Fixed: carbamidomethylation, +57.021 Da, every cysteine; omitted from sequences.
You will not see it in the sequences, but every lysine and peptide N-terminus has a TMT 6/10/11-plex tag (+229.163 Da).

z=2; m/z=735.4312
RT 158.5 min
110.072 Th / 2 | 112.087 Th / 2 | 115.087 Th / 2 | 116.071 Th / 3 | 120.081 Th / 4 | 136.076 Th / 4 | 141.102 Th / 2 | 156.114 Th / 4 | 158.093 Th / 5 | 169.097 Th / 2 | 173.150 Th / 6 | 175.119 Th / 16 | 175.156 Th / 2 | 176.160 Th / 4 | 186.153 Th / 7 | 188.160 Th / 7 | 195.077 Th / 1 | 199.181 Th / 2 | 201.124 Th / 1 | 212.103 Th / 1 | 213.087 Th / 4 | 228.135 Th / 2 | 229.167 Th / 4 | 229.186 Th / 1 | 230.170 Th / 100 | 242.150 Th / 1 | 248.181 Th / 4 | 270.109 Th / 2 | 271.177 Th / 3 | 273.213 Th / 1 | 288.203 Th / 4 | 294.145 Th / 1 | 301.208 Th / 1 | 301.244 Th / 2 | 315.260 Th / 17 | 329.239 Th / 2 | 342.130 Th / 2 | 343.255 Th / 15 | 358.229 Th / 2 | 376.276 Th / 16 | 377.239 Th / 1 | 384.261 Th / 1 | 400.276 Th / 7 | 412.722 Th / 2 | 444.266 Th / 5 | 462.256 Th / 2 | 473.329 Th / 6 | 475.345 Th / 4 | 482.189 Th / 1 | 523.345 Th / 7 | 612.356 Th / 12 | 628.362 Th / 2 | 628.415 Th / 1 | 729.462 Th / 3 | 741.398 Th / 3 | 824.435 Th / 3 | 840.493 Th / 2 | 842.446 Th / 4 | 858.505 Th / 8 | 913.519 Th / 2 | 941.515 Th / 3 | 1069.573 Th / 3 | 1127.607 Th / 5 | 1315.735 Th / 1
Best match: IGPDETVQLLR (prob. 99%)
Modifications: only the fixed ones; Theoretical neutral mass: 1468.8452 Da; Explained intensity: 63%; Measured neutral mass: 1468.848 Da; Residues the ladder does not order: P3-D4
Peak labels:
175.119	y1
288.203	y2
628.415	y5
729.462	y6
858.505	y7
1127.607	y10
343.255	b1
400.276	b2
612.356	b4
741.398	b5
842.446	b6
941.515	b7
1069.573	b8
158.093	y1-NH3
271.177	y2-NH3
384.261	y3-NH3
840.493	y7-H2O
824.435	b6-H2O
315.260	a1
913.519	a7
270.109	int. GPD
342.130	int. PDE
112.087	R-NH3 immonium
230.170	whole tag

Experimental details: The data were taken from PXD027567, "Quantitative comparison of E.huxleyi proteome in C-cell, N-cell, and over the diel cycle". Taxon: Emiliania huxleyi. Digestion protease: trypsin. The fragmentation method was HCD, and the measurements were made on Q Exactive HF.